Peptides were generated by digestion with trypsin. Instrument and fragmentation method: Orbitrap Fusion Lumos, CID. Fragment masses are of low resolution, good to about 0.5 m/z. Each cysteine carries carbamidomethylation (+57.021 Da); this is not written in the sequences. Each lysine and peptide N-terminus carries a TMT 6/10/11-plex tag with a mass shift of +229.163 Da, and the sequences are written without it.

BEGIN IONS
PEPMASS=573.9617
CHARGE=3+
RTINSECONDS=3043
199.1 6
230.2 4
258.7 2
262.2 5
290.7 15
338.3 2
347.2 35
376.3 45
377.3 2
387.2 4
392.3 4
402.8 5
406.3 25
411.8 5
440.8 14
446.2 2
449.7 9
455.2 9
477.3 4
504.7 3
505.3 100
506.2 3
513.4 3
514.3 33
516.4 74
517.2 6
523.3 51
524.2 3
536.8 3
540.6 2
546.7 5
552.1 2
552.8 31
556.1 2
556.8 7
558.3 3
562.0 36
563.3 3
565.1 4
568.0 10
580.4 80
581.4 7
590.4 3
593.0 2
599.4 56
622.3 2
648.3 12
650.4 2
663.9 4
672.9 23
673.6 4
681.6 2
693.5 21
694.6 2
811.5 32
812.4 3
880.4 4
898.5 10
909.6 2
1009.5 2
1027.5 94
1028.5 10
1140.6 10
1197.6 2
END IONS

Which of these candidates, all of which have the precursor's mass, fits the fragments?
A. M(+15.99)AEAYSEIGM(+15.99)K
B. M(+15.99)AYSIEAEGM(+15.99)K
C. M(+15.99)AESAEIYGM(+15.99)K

A, which is M(+15.99)AEAYSEIGM(+15.99)K. In terms of matched b and y ions, the counts are 17 for A, 11 for B and 9 for C.

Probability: 99%
Annotation: y1 at 376.3, y2 at 523.3, y2(2+) at 262.2, y3 at 580.4, y3(2+) at 290.7, y4 at 693.5, y4(2+) at 347.2, y5(2+) at 411.8, y6 at 909.6, y6(2+) at 455.2, y7(2+) at 536.8, b4 at 648.3, b5 at 811.5, b5(2+) at 406.3, b6 at 898.5, b6(2+) at 449.7, b7 at 1027.5, b7(2+) at 514.3, b8 at 1140.6, b9 at 1197.6, b9(2+) at 599.4, b6-18 at 880.4, b6-18(2+) at 440.8, b7-18 at 1009.5, b8-18(2+) at 562.0, b9-18(2+) at 590.4, y2-18 or b7-18(2+) at 505.3, prec-18(3+) at 568.0, y2 M+1 at 524.2, y3 M+1 at 581.4, y4 M+1 at 694.6, b5 M+1 at 812.4, b7 M+1 at 1028.5